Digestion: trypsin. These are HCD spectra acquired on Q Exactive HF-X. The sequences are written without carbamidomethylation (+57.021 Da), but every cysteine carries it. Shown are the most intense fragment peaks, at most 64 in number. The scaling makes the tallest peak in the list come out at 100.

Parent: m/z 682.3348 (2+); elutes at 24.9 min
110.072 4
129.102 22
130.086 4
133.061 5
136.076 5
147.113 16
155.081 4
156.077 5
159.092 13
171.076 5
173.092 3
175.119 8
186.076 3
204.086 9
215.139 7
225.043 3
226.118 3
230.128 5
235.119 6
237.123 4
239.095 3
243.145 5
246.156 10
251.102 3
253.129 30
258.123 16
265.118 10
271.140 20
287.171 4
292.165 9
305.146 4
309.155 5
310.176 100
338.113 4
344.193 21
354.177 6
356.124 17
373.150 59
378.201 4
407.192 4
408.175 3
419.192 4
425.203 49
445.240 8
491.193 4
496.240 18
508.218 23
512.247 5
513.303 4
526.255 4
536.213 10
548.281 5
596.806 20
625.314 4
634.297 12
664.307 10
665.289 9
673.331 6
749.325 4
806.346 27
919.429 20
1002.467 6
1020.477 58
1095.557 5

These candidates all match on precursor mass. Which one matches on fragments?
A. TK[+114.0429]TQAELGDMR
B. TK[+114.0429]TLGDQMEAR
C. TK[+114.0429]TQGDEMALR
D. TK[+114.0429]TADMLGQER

(B)
The b and y ions that match come to 5 for A, 9 for B, 5 for C and 5 for D.

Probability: 99%
Annotation: 175.119 -> y1, 246.156 -> y2, 344.193 -> b2, 445.240 -> b3, 634.297 -> y5, 673.331 -> prec-H2O^2, 749.325 -> y6, 806.346 -> y7, 919.429 -> y8, 1002.467 -> y9-H2O, 1020.477 -> y9